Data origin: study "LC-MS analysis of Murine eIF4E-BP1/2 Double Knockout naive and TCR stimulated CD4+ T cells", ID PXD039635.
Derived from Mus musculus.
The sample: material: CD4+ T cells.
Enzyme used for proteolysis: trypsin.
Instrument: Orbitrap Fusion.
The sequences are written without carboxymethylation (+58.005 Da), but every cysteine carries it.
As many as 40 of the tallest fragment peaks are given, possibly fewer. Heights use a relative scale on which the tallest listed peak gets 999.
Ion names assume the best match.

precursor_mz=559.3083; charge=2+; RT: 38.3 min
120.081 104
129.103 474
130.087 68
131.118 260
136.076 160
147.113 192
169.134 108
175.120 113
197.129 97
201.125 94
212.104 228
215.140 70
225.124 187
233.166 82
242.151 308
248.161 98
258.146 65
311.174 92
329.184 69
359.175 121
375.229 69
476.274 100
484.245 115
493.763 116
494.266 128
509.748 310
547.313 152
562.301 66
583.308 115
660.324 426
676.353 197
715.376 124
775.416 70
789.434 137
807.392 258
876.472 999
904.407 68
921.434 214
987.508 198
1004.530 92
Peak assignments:
mz,ion
129.103,y1-18
130.087,y1-17
147.113,y1
201.125,int. SL
225.124,b2-17
242.151,b2
258.146,y2-18
311.174,b3-18
329.184,b3
375.229,y3
476.274,y4
493.763,y9-18^2+
494.266,y9-18^2+ isotope
547.313,y5
676.353,y6
789.434,y7
876.472,y8
987.508,y9-17
1004.530,y9
Likeliest peptide: IQSLEATVEK, confident, 99%
Modifications: none; Chemical formula: C48H84N12O18; Monoisotopic mass: 1116.6027 Da; Backbone bonds with an ion: 8 of 9; Source protein: TBC1 domain family member 1 (Tbc1d1, Q60949); Protein's organism: Mus musculus; Measured neutral mass: 1116.602 Da